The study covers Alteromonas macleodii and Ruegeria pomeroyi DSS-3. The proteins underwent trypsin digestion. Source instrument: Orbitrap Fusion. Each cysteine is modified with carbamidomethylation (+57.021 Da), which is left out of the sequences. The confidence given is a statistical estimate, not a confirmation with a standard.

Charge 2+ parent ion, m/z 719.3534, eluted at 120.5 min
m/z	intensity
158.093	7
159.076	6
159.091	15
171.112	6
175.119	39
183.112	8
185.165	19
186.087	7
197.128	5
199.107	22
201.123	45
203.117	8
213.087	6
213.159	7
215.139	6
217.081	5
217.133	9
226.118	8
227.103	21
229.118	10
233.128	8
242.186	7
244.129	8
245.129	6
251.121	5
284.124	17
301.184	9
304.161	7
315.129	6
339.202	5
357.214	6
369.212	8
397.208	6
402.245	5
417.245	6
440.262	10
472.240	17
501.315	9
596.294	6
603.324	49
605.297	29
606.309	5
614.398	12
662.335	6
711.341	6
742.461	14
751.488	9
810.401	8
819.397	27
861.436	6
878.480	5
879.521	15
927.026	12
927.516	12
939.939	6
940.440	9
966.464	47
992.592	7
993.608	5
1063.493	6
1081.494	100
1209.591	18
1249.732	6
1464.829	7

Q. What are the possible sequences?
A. DLKDFTDWLER [0.99]

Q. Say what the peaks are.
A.
  158.093 y1-NH3
  159.091 immonium W
  175.119 y1
  201.123 a2
  217.081 TD internal
  229.118 b2
  242.186 LK internal
  244.129 KD internal
  304.161 y2
  339.202 b3-H2O
  357.214 b3
  417.245 y3
  472.240 b4
  596.294 y9-H2O^2
  603.324 y4
  605.297 y9^2
  819.397 y6
  966.464 y7
  1063.493 y8-H2O
  1081.494 y8
  1209.591 y9

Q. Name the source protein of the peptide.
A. Tyrosine recombinase XerD (xerD, Q5LSY2, Ruegeria pomeroyi), residues 36 to 46.

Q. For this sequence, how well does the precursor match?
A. Calculation gives m/z 719.3541, hence an error of -0.9 ppm.

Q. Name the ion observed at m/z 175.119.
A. Ion: y1. m/z: 175.119. Corresponds to the last residue (R), charge 1+.

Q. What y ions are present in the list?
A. y1, y2, y3, y4, y6, y7, y8 and y9.